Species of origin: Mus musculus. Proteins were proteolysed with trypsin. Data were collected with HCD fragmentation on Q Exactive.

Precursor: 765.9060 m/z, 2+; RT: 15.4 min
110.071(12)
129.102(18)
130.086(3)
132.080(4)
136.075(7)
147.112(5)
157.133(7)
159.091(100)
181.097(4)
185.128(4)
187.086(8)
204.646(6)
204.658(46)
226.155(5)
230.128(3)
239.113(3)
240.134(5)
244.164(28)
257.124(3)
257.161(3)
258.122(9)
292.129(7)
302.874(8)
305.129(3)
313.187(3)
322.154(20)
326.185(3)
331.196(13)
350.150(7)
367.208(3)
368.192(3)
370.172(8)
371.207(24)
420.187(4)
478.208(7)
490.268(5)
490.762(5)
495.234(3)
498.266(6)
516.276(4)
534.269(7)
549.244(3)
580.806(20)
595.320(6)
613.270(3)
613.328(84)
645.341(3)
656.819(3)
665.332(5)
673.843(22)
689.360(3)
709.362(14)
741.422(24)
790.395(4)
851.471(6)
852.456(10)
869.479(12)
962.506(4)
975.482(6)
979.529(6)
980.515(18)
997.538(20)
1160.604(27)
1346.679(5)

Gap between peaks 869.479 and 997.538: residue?
Gap: 128.059 | Match: glutamine (Q) | Residue mass: 128.059

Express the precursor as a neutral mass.
Evaluating 2 × (m/z − 1.00728) gives 1529.797 Da.

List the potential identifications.
LAWYQQKPGQSPK
Probability correct: 99%
Next best: nothing close

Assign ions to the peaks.
immonium W = 159.091 | y6 = 613.328 | y2 = 244.164 | y10 = 1160.604 | b3 = 371.207 | y7 = 741.422 | y11 2+ = 673.843 | y10 2+ = 580.806 | y9 = 997.538 | int. WY-CO = 322.154 | y9-NH3 = 980.515 | y1-H2O = 129.102 | y12 2+ = 709.362 | y3 = 331.196 | y8 = 869.479 | y8-NH3 = 852.456 | int. AW = 258.122 | int. PGQS = 370.172 | a2 = 157.133 | int. YQ = 292.129 | b4 = 534.269 | int. WY = 350.150 | immonium Y = 136.075 | int. WYQ = 478.208 | y9-H2O = 979.529 | y6-H2O = 595.320 | y5-H2O = 498.266 | y8-H2O = 851.471 | y11 = 1346.679 | y11-NH3 2+ = 665.332 | y2-H2O = 226.155 | y9-H2O 2+ = 490.268 | y9-NH3 2+ = 490.762 | y1 = 147.112 | b2 = 185.128 | int. YQQ = 420.187 | y5 = 516.276 | int. QQ = 257.124 | y1-NH3 = 130.086 | int. AWYQ = 549.244 | int. AW-CO = 230.128 | y3-H2O = 313.187 | int. QK = 257.161

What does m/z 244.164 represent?
The m/z 244.164 peak is y2, meaning the last 2 residues (PK), charge 1+.